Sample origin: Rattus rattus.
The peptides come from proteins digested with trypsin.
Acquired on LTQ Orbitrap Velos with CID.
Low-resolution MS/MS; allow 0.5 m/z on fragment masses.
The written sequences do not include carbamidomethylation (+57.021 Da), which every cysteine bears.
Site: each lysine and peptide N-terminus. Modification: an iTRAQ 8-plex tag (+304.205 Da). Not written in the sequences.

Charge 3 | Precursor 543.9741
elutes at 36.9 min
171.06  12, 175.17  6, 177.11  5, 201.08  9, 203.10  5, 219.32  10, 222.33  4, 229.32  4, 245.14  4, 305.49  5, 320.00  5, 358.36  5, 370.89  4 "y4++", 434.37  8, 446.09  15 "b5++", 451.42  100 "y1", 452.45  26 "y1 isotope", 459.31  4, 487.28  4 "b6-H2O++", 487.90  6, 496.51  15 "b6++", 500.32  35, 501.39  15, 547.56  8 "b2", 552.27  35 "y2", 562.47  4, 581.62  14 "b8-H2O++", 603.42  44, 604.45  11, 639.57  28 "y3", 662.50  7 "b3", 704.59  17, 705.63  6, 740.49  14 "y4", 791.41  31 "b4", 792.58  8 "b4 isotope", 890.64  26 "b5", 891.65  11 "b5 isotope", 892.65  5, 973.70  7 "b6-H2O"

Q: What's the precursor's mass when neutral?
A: Neutral mass: 1628.900 Da; formula: (m/z − 1.00728) × 3.

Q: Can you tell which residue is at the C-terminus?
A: That is lysine (K).

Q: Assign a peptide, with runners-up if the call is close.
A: ELDEVTSTK [firm, 99%]

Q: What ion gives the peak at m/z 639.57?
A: m/z 639.57 corresponds to y3, i.e. the last 3 residues (STK), charge 1+.

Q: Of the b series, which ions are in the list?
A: b2, b3, b4, b5 and b6.

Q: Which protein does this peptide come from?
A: GRIP and coiled-coil domain-containing protein 2 (Gcc2, D3ZZL9, Rattus norvegicus), residues 836 to 844.

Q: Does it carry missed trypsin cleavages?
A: No missed cleavages.